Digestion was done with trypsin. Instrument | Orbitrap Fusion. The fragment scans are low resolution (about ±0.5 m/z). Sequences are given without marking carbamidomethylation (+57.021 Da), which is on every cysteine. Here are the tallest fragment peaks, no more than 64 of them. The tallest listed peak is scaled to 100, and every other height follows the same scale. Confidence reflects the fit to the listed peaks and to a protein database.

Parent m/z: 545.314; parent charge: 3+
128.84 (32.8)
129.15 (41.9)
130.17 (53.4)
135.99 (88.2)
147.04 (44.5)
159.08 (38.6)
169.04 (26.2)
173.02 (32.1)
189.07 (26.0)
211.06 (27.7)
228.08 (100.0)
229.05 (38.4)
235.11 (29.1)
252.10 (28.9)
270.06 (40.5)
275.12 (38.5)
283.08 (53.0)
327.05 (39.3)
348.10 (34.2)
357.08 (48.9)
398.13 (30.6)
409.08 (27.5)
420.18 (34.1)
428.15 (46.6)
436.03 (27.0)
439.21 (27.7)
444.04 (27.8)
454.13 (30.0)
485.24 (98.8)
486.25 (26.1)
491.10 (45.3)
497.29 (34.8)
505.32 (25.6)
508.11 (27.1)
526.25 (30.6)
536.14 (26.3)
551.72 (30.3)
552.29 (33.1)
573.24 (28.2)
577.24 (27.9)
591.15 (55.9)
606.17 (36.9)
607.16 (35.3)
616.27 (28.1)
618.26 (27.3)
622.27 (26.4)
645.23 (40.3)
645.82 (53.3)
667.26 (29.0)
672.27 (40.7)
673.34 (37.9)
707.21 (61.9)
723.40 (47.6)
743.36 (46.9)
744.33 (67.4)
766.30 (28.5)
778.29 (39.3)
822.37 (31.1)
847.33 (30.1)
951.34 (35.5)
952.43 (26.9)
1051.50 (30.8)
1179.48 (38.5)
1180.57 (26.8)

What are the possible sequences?
INVQEVEVTHPLKK [99%]

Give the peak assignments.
{"b2": 228.08, "y4": 485.24, "b13^2": 744.33, "y6": 723.40, "y1": 147.04, "b3": 327.05, "y10": 1179.48, "y2": 275.12, "y8": 951.34, "y7": 822.37, "y9^2": 526.25, "b2-17": 211.06, "y8 isotope": 952.43, "y10 isotope": 1180.57, "y5": 622.27, "y4 isotope": 486.25}

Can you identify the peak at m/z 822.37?
The peak at m/z 822.37 comes from y7, that is, the last 7 residues (VTHPLKK), charge 1+.

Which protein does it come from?
Methionine--tRNA ligase (metG, Q114L1), residues 385 to 398.